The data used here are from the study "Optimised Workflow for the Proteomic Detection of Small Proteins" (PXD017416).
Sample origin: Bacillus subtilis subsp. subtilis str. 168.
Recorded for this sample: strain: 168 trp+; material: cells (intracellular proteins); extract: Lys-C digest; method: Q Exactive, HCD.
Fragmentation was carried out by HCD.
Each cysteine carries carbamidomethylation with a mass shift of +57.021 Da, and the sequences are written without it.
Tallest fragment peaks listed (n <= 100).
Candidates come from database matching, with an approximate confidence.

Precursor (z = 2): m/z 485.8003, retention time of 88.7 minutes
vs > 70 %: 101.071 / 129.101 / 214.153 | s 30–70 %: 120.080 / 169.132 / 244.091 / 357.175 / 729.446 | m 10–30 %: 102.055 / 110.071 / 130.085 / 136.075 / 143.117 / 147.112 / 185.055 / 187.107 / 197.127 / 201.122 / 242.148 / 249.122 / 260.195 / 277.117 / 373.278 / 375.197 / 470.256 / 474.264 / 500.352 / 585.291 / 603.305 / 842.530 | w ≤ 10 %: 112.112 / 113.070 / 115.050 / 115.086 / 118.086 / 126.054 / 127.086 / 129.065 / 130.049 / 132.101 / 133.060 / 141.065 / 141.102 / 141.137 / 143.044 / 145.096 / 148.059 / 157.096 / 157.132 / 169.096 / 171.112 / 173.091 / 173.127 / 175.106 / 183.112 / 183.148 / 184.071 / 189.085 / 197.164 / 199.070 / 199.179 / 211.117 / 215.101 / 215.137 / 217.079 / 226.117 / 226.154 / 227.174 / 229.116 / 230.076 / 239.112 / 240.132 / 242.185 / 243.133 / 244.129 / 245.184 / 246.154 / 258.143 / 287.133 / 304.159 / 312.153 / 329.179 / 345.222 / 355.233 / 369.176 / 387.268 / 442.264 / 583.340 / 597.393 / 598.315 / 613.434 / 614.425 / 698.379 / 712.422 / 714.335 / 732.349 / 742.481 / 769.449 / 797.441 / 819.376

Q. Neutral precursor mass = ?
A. 969.586 Da, where the mass equals 2 times (m/z − 1.00728).

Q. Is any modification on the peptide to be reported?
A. No.

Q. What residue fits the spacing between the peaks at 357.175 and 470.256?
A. Delta = 113.081; match: leucine or isoleucine (L/I) (residue mass 113.084).

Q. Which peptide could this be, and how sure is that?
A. ELNLQILK (prob. 98%)

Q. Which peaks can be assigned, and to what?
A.
y1+ +K	147.112
y2+ +L	260.195
y3+ +I	373.278
y5+ +LQ	614.425
b2+ +EL	243.133
b3+ +N	357.175
b4+ +L	470.256
b5+ +Q	598.315
y1-H2O+	129.101
y1-NH3+	130.085
y2-H2O+	242.185
y5-NH3+	597.393
a1+	102.055
a2+	215.137
a3+	329.179
a4+	442.264
imm Q	101.071